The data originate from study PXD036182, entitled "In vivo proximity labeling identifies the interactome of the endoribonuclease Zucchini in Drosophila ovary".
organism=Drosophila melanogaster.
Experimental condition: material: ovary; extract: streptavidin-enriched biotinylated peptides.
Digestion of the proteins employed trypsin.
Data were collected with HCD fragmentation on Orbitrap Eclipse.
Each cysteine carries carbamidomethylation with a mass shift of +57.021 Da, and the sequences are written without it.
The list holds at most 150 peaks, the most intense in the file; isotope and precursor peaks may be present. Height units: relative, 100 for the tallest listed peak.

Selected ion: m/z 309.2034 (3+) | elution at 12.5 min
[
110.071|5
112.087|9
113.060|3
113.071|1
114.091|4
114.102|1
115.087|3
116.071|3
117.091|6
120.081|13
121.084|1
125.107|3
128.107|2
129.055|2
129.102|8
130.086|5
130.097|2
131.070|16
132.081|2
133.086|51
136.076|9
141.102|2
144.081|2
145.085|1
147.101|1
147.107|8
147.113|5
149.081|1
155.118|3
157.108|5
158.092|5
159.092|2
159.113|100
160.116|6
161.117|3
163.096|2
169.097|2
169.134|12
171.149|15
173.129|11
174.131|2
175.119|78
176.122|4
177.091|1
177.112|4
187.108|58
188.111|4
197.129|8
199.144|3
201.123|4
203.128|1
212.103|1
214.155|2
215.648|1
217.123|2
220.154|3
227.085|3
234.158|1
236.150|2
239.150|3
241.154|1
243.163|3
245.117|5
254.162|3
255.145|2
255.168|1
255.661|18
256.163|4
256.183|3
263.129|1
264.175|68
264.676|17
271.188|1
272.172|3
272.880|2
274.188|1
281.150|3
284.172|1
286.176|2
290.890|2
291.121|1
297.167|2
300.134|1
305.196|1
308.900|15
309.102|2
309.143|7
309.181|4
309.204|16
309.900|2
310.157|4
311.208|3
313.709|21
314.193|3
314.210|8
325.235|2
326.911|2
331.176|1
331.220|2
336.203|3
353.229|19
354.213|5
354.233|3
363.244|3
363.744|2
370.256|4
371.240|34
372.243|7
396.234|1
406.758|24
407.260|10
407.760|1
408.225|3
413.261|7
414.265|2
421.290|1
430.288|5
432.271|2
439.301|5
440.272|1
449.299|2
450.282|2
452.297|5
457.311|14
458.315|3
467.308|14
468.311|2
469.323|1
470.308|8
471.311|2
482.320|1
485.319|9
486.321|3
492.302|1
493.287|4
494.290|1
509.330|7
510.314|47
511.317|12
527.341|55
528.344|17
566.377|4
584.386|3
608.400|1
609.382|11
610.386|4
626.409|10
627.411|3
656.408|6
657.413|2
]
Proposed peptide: LSVVPVRR
Match confidence: 0.99
Modified residues: none
Molecular formula: C41H76N14O10
Intensity explained: 45%
Protein match: Small ribosomal subunit protein uS5 (RpS2, P31009)
Residues whose order the peaks leave open: none
Peak assignments: immonium R-NH3 at 112.09, y1-H2O at 157.11, y1-NH3 at 158.09, a2 at 173.13, a2 M+1 at 174.13, y1 at 175.12, y1 M+1 at 176.12, b2 at 201.12, y3^2 at 215.65, y4-NH3^2 at 255.66, y4-NH3^2 M+1 at 256.16, y4^2 at 264.18, y4^2 M+1 at 264.68, SVV internal at 286.18, y5-NH3^2 at 305.20, parent^3 at 309.20, y5^2 at 313.71, y2-NH3 at 314.19, y5^2 M+1 at 314.21, y2 at 331.22, PVR internal at 353.23, PVR internal M+1 at 354.23, y6^2 at 363.24, y6^2 M+1 at 363.74, y7^2 at 406.76, y7^2 M+1 at 407.26, y7^2 M+2 at 407.76, y3-NH3 at 413.26, y3-NH3 M+1 at 414.27, y3 at 430.29, VPVR internal at 452.30, y4-H2O at 509.33, y4-NH3 at 510.31, y4-NH3 M+1 at 511.32, y4 at 527.34, y4 M+1 at 528.34, y5-NH3 at 609.38, y5-NH3 M+1 at 610.39, y5 at 626.41, y5 M+1 at 627.41